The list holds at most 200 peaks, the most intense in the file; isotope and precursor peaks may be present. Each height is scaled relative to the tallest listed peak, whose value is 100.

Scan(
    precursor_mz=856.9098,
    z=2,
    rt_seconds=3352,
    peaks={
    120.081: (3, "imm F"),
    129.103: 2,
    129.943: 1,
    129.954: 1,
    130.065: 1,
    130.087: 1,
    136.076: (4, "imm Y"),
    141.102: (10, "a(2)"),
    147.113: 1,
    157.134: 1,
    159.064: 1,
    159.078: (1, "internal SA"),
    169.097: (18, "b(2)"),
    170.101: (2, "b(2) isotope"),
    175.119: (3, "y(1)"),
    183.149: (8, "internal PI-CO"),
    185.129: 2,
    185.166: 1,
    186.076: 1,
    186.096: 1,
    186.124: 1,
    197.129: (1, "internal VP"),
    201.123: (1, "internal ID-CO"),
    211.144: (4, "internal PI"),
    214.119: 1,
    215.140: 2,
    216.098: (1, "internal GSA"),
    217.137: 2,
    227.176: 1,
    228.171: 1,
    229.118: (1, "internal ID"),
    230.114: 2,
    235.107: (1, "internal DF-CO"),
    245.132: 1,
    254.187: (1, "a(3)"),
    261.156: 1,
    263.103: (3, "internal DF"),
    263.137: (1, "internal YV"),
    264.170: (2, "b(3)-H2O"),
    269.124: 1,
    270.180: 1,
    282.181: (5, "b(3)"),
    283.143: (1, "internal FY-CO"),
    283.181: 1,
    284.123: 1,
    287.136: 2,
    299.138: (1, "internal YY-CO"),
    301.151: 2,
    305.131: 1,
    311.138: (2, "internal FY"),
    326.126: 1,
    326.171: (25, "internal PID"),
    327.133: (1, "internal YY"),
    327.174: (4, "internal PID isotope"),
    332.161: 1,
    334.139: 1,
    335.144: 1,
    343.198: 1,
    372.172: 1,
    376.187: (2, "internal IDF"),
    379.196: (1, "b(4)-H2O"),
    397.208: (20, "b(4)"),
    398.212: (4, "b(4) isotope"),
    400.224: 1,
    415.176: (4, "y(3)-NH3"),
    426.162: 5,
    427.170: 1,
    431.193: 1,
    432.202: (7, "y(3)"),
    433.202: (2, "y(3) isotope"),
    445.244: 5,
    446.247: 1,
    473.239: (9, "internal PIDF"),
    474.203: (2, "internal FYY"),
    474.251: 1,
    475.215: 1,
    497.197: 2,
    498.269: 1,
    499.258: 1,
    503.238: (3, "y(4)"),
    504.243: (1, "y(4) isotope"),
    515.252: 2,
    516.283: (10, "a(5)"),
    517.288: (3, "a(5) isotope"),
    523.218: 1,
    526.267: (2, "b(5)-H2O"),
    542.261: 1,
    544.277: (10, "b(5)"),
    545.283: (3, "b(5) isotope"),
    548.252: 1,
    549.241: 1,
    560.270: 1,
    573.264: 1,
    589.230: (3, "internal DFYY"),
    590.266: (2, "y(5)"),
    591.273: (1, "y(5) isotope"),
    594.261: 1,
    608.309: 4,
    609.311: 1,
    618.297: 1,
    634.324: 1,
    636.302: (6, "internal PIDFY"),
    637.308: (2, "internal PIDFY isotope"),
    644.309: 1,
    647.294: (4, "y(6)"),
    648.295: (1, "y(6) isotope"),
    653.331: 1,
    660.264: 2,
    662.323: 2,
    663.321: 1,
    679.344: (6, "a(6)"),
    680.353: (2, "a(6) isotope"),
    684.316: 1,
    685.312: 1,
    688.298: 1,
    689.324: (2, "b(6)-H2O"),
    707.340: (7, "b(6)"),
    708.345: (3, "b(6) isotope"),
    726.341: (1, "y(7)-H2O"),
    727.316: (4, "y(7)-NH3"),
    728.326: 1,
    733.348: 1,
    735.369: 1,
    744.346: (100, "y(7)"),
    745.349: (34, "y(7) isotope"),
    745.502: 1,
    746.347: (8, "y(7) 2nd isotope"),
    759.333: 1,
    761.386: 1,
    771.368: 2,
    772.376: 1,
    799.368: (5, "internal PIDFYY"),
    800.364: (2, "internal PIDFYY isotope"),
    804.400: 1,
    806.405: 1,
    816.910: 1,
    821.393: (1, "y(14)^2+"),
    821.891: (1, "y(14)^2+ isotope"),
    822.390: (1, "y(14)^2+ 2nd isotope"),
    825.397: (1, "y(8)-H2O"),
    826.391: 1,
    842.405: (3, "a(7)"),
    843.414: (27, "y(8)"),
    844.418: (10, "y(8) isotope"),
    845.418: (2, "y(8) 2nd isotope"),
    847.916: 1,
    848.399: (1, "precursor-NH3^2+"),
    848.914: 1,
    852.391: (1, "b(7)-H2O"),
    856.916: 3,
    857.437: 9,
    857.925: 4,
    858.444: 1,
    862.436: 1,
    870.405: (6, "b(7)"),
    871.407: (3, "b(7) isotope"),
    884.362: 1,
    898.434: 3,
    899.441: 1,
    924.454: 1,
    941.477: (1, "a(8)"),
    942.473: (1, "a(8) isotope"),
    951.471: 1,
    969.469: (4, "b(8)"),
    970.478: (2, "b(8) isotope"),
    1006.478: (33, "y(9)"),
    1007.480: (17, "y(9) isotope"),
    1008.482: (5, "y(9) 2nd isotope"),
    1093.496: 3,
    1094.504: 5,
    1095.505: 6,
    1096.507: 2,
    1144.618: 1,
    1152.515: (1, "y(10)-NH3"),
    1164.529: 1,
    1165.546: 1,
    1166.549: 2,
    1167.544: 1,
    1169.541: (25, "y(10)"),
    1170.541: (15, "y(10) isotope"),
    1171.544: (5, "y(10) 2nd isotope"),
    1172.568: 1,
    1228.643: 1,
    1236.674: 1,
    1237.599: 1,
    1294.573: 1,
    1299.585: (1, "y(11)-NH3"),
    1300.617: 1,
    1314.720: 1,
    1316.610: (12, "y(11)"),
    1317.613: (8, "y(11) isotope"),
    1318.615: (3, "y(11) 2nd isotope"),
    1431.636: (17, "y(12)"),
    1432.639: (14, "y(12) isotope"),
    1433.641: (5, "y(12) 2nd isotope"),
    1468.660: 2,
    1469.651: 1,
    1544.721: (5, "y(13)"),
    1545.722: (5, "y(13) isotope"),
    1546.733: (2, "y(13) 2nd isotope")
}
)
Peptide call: APIDFYYVPGSAPC(+57.02)R - 99%
Theoretical neutral mass: 1711.8028 Da | Error: +1.3 ppm | Intensity explained: 82% | Bonds covered: 13 of 14 | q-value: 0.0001 | Precursor neutral mass: 1711.805 Da | Order taken from the database: P13-C14

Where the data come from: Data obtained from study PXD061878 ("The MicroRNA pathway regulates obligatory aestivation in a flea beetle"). Sample: Psylliodes chrysocephalus. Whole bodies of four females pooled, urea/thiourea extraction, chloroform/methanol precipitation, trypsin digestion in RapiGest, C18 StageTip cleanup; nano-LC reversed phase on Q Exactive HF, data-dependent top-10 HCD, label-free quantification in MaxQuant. Conditions of this sample: material: whole body, adult females (pool of 4). The proteins underwent trypsin digestion. Fragmentation = HCD.